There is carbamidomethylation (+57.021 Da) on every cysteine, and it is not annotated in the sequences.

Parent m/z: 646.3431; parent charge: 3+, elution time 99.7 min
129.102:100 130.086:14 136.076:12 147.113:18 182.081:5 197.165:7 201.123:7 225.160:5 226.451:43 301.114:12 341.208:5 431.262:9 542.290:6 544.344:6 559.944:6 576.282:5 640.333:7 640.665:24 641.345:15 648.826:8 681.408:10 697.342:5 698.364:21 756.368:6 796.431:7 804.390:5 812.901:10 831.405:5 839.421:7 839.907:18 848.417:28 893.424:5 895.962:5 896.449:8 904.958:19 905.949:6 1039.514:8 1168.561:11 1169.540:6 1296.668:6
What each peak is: 147.113 = y(1) +K, 431.262 = y(4) +NGL, 544.344 = y(5) +L, 681.408 = y(6) +H, 341.208 = y(6) 2+, 796.431 = y(7) +D, 1039.514 = y(9) +NE, 1168.561 = y(10) +E, 1296.668 = y(11) +K, 648.826 = y(11) 2+, 698.364 = y(12) 2+ +V, 812.901 = y(14) 2+ +ND, 848.417 = y(15) 2+ +A, 904.958 = y(16) 2+ +L, 542.290 = b(5), 697.342 = b(12) 2+, 839.421 = b(15) 2+ +LNG, 895.962 = b(16) 2+ +L, 129.102 = y(1)-H2O, 130.086 = y(1)-NH3, 804.390 = y(14)-NH3 2+, 839.907 = y(15)-NH3 2+, 896.449 = y(16)-NH3 2+, 225.160 = b(2)-NH3, 640.333 = precursor-H2O 3+, 640.665 = precursor-NH3 3+, 301.114 = int. AND
First choice: KLANDVKENEDHLNGLK
How sure: near certain
Competing matches: nothing close
Error: +3.1 ppm
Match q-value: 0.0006
Protein match: Laminin subunit alpha-2 (LAMA2, P24043)
Position in protein: 1983-1999

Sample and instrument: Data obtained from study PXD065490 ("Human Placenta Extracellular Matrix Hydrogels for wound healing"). In terms of species, the sample is from Homo sapiens. Experimental condition: material: decellularized placental extracellular matrix. Digest: trypsin. Analysis was carried out on Orbitrap Exploris 480.